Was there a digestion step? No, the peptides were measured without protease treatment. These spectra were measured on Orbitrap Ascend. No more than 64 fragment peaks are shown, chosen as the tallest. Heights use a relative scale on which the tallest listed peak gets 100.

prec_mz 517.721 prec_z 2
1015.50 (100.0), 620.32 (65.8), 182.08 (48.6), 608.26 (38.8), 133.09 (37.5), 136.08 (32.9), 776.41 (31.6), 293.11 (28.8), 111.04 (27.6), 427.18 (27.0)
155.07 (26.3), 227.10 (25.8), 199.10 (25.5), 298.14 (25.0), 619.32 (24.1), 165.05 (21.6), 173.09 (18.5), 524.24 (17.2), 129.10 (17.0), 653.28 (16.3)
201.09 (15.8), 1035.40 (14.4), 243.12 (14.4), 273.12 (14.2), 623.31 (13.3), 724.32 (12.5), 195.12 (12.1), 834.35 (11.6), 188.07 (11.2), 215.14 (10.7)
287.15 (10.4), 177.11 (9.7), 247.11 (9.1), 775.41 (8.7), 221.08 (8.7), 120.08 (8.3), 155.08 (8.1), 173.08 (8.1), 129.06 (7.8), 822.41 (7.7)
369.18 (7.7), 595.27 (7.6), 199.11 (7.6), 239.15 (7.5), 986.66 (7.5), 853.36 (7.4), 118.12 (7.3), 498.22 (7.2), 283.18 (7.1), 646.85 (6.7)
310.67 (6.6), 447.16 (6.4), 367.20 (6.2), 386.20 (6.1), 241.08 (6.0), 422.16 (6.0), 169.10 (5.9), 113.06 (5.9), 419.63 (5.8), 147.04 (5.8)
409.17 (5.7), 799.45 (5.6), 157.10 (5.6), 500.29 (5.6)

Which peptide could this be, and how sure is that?
AEPEPAEEY
Match confidence: near certain, 99%

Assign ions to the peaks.
m/z 182.08: y1
m/z 608.26: y5
m/z 136.08: imm Y
m/z 293.11: y2-18
m/z 427.18: b4
m/z 298.14: b3
m/z 173.09: a2
m/z 524.24: b5
m/z 653.28: internal-PEPAEE
m/z 201.09: b2
m/z 724.32: b7
m/z 834.35: y7
m/z 595.27: b6
m/z 853.36: b8
m/z 422.16: y3-18
m/z 409.17: b4-18